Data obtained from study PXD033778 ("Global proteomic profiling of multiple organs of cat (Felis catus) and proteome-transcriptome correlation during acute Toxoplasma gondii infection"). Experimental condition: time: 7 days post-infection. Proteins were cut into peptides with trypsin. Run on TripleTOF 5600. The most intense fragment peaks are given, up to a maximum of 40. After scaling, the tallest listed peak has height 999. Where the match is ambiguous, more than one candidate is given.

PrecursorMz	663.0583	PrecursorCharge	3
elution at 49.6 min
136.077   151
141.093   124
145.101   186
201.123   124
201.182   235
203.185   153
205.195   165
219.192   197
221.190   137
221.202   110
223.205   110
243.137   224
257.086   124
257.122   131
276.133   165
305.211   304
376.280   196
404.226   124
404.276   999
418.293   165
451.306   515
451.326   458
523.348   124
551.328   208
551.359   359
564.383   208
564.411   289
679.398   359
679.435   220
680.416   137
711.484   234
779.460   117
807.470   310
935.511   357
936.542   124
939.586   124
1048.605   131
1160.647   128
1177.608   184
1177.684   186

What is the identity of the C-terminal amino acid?
Lysine, K.

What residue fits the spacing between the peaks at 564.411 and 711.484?
Gap 147.073: phenylalanine (F), residue mass 147.068.

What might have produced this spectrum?
#1 (itraq8)-VFQQQLEVFLK(itraq8)	99%

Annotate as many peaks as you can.
243.137 = int. LE, 276.133 = int. FQ, 376.280 = a1, 404.276 = b1, 451.326 = y1, 523.348 = a2, 551.359 = b2, 564.411 = y2, 679.398 = b3, 711.484 = y3, 807.470 = b4, 935.511 = b5, 939.586 = y5, 1048.605 = b6, 1160.647 = b7-NH3

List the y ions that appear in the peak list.
y1, y2, y3 and y5.